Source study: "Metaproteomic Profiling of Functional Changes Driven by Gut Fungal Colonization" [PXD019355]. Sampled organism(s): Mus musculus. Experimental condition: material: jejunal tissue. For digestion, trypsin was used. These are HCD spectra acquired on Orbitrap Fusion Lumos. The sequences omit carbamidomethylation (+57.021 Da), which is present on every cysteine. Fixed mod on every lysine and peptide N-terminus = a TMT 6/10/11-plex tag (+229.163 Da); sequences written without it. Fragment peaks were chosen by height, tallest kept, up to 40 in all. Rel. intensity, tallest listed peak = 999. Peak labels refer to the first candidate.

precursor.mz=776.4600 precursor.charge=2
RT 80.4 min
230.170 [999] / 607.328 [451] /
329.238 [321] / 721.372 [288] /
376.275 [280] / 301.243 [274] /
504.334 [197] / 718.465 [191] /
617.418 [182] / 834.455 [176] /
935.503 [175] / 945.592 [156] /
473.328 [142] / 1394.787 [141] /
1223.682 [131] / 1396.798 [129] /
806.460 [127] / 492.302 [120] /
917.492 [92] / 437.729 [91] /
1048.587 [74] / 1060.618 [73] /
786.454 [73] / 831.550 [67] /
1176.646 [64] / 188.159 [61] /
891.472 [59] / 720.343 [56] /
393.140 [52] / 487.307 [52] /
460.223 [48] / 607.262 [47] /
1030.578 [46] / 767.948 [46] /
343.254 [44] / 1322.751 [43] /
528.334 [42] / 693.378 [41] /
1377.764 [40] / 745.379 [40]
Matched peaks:
intact tag	230.170
a1	301.243
b1	329.238
y1	376.275
YDN internal	393.140
y2-NH3	487.307
b2	492.302
y2	504.334
b3	607.328
y3	617.418
a4	693.378
y4	718.465
b4	721.372
parent-NH3^2+	767.948
a5	806.460
y5	831.550
b5	834.455
b6-H2O	917.492
b6	935.503
y6	945.592
b7-H2O	1030.578
b7	1048.587
y7	1060.618
b8	1176.646
y8	1223.682
ID: VYDNLTLQK
Estimated confidence: 99%
Modified residues: only the fixed ones; Elemental formula: C65[13C]8H120N14[15N]2O20; Mass error: -1.3 ppm; Backbone bonds with an ion: 8 of 8; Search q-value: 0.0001; Neutral mass: 1550.905 Da; Order not shown by the fragments: none